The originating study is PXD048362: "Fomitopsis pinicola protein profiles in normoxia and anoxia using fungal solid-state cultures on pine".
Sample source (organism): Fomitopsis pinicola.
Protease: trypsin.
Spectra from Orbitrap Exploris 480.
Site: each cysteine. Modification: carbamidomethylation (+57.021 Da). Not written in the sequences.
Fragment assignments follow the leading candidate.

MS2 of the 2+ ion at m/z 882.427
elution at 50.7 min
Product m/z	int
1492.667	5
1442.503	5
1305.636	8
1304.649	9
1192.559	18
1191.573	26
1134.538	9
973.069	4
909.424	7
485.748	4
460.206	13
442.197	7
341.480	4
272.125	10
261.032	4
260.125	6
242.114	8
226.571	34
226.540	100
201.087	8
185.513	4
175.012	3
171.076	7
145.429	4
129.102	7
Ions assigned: y9 909.424 | y11 +PQ 1134.538 | y12 +G 1191.573 | y13 +I 1304.649 | b3 +TSA 260.125 | b5 +EA 460.206 | b2-H2O 171.076 | b3-H2O 242.114 | b5-H2O 442.197 | internal-AEA 272.125
Assignment: TSAEAIGPQGGFDADKTV, probability 0.90
Modified residues: none; Molecular formula: C75H118N20O29; Intensity explained: 32%; Bonds covered: 5 of 17; Order not fixed by the main ion series: T1-A3, E4-A5, P8-Q9, G10-V18